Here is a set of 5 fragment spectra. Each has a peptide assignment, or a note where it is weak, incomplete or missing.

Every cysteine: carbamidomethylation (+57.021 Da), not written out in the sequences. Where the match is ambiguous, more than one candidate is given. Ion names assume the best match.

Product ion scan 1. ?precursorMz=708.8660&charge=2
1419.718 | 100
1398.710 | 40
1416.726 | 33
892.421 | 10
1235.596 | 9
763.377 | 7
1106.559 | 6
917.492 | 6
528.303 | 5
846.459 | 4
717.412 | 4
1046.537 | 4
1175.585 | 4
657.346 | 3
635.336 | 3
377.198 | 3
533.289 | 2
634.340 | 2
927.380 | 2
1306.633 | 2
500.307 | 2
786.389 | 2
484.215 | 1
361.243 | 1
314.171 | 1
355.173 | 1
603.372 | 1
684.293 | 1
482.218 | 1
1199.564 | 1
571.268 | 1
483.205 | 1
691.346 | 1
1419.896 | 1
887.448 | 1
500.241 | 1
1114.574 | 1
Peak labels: {"y2 +K[hydroxyisobutyryl]K": 361.243, "y4 +EL": 603.372, "y5 +N": 717.412, "y6 +E": 846.459, "y7 +A": 917.492, "y8 +E": 1046.537, "y9 +E": 1175.585, "b4": 500.241, "b5 +A": 571.268, "b4-18": 482.218, "b4-17": 483.205, "p": 1416.726}
First choice: QLEEAENELK[hydroxyisobutyryl]K - very low

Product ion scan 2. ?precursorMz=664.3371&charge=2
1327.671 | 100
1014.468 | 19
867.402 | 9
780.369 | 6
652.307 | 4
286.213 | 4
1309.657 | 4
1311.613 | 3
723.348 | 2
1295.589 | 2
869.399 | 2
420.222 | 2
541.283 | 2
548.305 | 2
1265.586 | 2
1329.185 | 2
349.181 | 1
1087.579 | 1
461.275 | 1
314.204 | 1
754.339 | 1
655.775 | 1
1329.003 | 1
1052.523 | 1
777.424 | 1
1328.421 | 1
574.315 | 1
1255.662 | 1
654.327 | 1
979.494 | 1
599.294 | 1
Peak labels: {"y3 +SSR": 349.181, "y4 +A": 420.222, "y6 +TM": 652.307, "y7 +A": 723.348, "y8 +G": 780.369, "y9 +S": 867.402, "y10 +F": 1014.468, "b2 +K[Lactyl]L": 314.204, "b3 +F": 461.275, "b4 +S": 548.305, "b7 +GAT": 777.424, "b9 +MA": 979.494, "a2": 286.213, "p": 1327.671}
First choice: K[Lactyl]LFSGATMASSR - fairly high
Bond coverage: 8 of 11 | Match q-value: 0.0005

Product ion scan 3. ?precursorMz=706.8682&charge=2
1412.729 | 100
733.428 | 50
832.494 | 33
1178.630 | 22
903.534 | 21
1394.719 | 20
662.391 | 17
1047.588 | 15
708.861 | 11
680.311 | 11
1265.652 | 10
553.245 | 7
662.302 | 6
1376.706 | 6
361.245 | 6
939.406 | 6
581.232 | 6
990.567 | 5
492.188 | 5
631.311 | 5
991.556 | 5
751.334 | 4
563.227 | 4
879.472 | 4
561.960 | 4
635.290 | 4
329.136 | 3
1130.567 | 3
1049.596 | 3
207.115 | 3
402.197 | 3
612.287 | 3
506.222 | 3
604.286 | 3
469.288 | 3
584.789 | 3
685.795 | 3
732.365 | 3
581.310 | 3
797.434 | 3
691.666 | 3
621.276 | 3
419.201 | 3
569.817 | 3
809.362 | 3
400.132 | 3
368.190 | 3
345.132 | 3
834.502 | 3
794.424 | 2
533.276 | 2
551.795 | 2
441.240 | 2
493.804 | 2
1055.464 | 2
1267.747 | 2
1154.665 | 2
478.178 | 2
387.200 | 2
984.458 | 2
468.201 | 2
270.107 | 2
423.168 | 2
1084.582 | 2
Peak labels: {"y2 +K[hydroxyisobutyryl]K": 361.245, "y5 +GML": 662.391, "y6 +A": 733.428, "y7 +V": 832.494, "y8 +A": 903.534, "y9 +S": 990.567, "y10 +G": 1047.588, "y11 +M": 1178.630, "y12 +S": 1265.652, "b4": 423.168, "b6 +SA": 581.232, "b7 +V": 680.311, "b10 +AGM": 939.406, "y11-17^2": 581.310, "b5-18": 492.188, "b6-18": 563.227, "b7-18": 662.302, "a2": 207.115, "a6": 553.245, "p": 1412.729}
First choice: FSMGSAVAGMLK[hydroxyisobutyryl]K - fairly high
Bond coverage: 10 of 12 | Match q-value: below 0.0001

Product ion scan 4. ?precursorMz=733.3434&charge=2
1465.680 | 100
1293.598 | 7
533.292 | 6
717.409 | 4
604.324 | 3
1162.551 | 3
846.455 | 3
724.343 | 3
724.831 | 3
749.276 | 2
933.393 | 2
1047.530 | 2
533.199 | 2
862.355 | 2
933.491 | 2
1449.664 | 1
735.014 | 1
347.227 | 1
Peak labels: {"y2 +K[Lactyl]K": 347.227, "y4 +GE": 533.292, "y5 +A": 604.324, "y6 +I": 717.409, "y7 +E": 846.455, "y8 +S": 933.491, "y9 +N": 1047.530, "y10 +D": 1162.551, "y11 +M": 1293.598, "b5": 533.199, "b7 +SE": 749.276, "b8 +I": 862.355, "b9 +A": 933.393, "p-18^2": 724.343, "p-17^2": 724.831, "p": 1465.680}
First choice: TAMDNSEIAGEK[Lactyl]K - fairly high
Bond coverage: 9 of 12 | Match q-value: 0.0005

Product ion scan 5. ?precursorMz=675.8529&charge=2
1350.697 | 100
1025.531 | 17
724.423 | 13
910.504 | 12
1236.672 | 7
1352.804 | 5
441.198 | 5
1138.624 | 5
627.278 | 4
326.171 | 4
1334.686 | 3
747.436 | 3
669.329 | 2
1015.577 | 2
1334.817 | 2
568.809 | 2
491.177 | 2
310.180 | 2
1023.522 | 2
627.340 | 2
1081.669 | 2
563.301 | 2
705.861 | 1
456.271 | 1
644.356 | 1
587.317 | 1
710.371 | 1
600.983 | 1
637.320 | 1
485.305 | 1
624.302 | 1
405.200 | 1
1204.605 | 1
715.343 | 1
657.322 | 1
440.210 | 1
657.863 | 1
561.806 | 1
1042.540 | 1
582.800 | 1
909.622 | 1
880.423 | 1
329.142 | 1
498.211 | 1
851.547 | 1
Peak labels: {"y2 +YK": 310.180, "y5 +SLK[hydroxyisobutyryl]": 724.423, "y6 +W": 910.504, "y7 +D": 1025.531, "y8 +I": 1138.624, "b3 +DPI": 326.171, "b4 +D": 441.198, "b5 +W": 627.278, "b9": 1204.605, "b8-18": 1023.522, "p": 1350.697}
First choice: DPIDWSLK[hydroxyisobutyryl]YK - fairly high
Bond coverage: 6 of 9 | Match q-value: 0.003

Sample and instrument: The sample originates from Mus musculus. Proteins were digested with trypsin. Source instrument: timsTOF Pro. These are deconvoluted peaks, so an ion of higher charge, the precursor included, can appear at its 1+ m/z.